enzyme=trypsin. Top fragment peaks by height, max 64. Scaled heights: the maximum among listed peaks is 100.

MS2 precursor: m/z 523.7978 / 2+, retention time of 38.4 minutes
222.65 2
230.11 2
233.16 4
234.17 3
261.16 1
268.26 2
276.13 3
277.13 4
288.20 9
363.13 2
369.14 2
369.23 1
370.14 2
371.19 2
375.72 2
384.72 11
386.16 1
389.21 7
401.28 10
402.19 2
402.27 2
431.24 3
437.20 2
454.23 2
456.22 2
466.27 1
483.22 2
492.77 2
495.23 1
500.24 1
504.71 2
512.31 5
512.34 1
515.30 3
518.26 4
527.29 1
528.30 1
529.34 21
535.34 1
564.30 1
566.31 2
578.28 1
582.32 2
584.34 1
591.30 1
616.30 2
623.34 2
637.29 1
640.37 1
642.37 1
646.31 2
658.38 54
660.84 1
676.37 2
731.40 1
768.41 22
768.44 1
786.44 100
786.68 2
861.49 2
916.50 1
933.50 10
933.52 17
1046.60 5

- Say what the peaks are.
  288.20 y2+ +LR | 401.28 y3+ +I | 529.34 y4+ +Q | 658.38 y5+ +E | 786.44 y6+ +Q | 933.52 y7+ +F | 261.16 b2+ +LF | 389.21 b3+ +Q | 518.26 b4+ +E | 646.31 b5+ +Q | 512.31 y4-NH3+ | 640.37 y5-H2O+ | 384.72 y6-H2O++ | 500.24 b4-H2O+ | 233.16 a2+ | 276.13 int FQ | 371.19 int EQI | 386.16 int QEQ

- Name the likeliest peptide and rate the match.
  LFQEQILR
Chance of being right: 99%